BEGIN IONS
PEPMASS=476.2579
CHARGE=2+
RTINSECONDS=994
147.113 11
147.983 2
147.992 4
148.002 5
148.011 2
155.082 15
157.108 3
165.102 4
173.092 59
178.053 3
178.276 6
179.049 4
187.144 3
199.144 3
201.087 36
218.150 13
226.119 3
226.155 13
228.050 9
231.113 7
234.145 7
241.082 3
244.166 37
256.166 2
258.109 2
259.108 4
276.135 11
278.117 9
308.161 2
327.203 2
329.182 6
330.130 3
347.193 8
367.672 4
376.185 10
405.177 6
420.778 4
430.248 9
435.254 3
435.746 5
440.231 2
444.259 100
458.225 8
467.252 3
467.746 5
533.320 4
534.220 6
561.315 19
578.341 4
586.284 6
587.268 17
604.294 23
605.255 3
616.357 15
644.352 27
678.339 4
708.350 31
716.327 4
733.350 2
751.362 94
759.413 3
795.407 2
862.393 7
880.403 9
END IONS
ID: RFVSAM[Oxidation]PK
Estimated confidence: good, 90%
Theoretical neutral mass: 950.5008 Da
Precursor mass error: +0.5 ppm
Intensity explained: 34%
Bond coverage: 4 of 7
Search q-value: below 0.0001
Neutral mass: 950.501 Da
Residues whose order the peaks leave open: F2-A5
Assigned peaks: 147.113 y1 | 244.166 y2 | 795.407 y7 | 561.315 b5 | 708.350 b6 | 226.155 y2-18 | 327.203 y3-64 | 644.352 b6-64 | 533.320 a5 | 444.259 prec-64^2 | 467.252 prec-18^2 | 467.746 prec-17^2

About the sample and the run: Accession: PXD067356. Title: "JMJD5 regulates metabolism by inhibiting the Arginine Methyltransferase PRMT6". Species in the dataset: Homo sapiens and Mus musculus. Recorded for this sample: genotype: JMJD5 catalytically dead mutant. Digestion of the proteins employed trypsin. The instrument was Orbitrap Fusion Lumos, and the fragmentation method was HCD.